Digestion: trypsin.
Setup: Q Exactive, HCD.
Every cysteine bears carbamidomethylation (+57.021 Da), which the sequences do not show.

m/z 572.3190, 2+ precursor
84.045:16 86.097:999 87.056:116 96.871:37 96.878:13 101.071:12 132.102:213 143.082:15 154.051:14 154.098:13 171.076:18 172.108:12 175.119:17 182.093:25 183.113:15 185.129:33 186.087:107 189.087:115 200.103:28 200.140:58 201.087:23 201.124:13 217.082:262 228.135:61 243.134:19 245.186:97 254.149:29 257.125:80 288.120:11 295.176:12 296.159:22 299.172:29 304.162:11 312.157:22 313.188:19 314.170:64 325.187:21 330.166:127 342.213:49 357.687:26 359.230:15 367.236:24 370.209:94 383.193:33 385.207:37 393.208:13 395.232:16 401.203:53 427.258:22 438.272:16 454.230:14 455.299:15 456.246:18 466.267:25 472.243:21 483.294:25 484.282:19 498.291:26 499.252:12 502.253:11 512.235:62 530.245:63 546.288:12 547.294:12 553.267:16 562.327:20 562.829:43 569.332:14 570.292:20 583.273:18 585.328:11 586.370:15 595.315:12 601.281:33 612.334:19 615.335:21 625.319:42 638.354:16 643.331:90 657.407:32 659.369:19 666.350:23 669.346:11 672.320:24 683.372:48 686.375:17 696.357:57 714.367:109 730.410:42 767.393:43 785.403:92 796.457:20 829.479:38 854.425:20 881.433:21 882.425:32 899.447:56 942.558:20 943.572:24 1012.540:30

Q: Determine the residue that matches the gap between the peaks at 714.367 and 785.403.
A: The gap is 71.036, which matches alanine (A), residue mass 71.037.

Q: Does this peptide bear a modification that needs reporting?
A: None.

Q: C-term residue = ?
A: L/I, leucine or isoleucine.

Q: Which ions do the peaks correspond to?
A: 86.097 -> immonium L/I, 217.082 -> b2, 132.102 -> y1, 330.166 -> b3, 87.056 -> immonium N, 189.087 -> a2, 714.367 -> b7, 186.087 -> AN internal, 245.186 -> y2, 370.209 -> LAAN internal, 785.403 -> b8, 643.331 -> b6, 257.125 -> AAN internal, 314.170 -> ELA internal, 530.245 -> b5, 512.235 -> b5-H2O, 228.135 -> NI internal, 200.140 -> NI-CO internal, 696.357 -> b7-H2O, 899.447 -> b9, 401.203 -> b4, 767.393 -> b8-H2O, 625.319 -> b6-H2O, 385.207 -> AELA internal, 185.129 -> LA internal, 383.193 -> b4-H2O, 882.425 -> b9-NH3, 1012.540 -> b10, 299.172 -> ANI internal, 201.087 -> AE internal, 427.258 -> LAEL internal, 312.157 -> b3-H2O, 296.159 -> ELA-H2O internal, 881.433 -> b9-H2O, 615.335 -> a6, 796.457 -> y8-H2O, 243.134 -> EL internal, 484.282 -> y5-NH3, 686.375 -> a7, 84.045 -> immonium E-H2O, 143.082 -> AA internal, 359.230 -> y3, 502.253 -> a5

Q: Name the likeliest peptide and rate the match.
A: SELAELAANIL 0.99

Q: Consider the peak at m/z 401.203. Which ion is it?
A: Peak at m/z 401.203, assigned b4: the first 4 residues (SELA), charge 1+.

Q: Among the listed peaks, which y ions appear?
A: y1, y2 and y3.

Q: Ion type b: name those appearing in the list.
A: b2, b3, b4, b5, b6, b7, b8, b9 and b10.

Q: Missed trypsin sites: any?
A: Zero.